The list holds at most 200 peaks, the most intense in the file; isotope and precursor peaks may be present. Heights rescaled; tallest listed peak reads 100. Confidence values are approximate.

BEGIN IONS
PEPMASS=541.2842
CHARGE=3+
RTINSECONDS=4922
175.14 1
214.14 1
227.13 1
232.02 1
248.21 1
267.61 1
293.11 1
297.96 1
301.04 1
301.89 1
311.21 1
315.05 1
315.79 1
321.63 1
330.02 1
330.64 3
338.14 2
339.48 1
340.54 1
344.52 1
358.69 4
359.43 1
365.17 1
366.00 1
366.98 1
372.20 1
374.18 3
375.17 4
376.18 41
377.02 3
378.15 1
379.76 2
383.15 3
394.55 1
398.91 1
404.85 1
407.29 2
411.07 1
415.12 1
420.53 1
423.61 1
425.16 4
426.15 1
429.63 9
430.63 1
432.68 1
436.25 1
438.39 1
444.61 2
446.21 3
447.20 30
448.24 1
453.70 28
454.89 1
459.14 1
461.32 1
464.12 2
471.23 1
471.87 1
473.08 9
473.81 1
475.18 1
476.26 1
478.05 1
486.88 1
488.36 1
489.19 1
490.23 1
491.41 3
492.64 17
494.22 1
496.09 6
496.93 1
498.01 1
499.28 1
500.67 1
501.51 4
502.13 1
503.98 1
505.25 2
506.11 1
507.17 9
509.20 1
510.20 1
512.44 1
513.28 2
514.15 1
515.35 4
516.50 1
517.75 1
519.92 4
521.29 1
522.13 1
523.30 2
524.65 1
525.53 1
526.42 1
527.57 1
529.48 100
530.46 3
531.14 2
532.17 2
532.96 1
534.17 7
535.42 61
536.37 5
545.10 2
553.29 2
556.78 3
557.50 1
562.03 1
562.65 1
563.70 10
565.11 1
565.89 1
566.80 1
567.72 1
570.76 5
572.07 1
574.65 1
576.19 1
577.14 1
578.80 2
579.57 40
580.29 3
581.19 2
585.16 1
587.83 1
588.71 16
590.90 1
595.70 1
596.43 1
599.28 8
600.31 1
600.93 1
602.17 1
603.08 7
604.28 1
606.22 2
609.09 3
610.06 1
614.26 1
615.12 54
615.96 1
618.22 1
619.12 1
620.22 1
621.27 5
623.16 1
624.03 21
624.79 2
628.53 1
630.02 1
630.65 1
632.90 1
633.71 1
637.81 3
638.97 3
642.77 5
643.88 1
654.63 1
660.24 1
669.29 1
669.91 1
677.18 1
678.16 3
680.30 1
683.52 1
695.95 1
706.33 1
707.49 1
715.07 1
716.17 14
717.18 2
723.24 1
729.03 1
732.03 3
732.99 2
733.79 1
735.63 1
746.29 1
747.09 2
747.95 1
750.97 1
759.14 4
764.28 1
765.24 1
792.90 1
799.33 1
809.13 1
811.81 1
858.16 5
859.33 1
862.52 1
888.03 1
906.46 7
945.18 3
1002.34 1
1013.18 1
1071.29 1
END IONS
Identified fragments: 535.42 (p-H2O^3); 453.70 (y8^2); 716.17 (b5); 563.70 (b9^2); 507.17 (b8^2); 599.28 (b10^2); 906.46 (y8); 603.08 (b4); 496.09 (y4); 642.77 (b11^2); 425.16 (y3); 609.09 (y5); 338.14 (y2); 717.18 (b5 13C); 496.93 (y4 13C); 610.06 (y5 13C); 426.15 (y3 13C)
Best match: [TMT6plex]-DSGNIPEAIASYR, 99%
Modifications: a TMT 6/10/11-plex tag on the N-terminus
Formula: C67[13C]4H113N18[15N]O24
Calculated monoisotopic mass: 1620.8310 Da
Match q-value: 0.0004
Source protein: UDP-N-acetylglucosamine--peptide N-acetylglucosaminyltransferase 110 kDa subunit (Ogt, Q8CGY8)
Species: Mus musculus
Order taken from the database: D1-N4, P6-A8, Y12-R13

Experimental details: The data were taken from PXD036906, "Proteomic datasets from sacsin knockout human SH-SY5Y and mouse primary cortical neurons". Sample organism: Mus musculus. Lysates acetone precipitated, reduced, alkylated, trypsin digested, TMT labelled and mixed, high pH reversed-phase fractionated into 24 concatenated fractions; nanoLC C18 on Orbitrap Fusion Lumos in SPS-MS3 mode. Protein cleavage by trypsin. Fragmentation = CID. Fragments were measured at unit resolution, so match them within 0.5 m/z.